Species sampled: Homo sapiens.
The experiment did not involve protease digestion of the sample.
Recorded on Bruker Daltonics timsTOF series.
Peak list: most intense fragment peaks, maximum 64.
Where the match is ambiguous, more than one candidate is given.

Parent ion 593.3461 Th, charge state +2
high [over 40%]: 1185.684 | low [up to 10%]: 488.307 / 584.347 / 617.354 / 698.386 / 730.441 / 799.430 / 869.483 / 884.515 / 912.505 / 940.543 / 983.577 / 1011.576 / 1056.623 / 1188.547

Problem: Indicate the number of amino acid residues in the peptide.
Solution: Residues: 10.

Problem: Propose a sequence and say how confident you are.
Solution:
1. EVARLETLVR (very strong)

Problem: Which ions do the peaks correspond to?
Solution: y4 = 488.307; y5 = 617.354; y6 = 730.441; y9 = 1056.623; b6 = 698.386; b7 = 799.430; b8 = 912.505; b9 = 1011.576; y7-NH3 = 869.483; y8-NH3 = 940.543; a8 = 884.515; a9 = 983.577; precursor-H2O^2+ = 584.347; precursor = 1185.684

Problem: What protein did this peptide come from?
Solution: Nuclear mitotic apparatus protein 1 (NUMA1, Q14980), residues 915 to 924.

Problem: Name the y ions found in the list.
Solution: y4, y5, y6 and y9.

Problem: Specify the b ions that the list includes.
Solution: b6, b7, b8 and b9.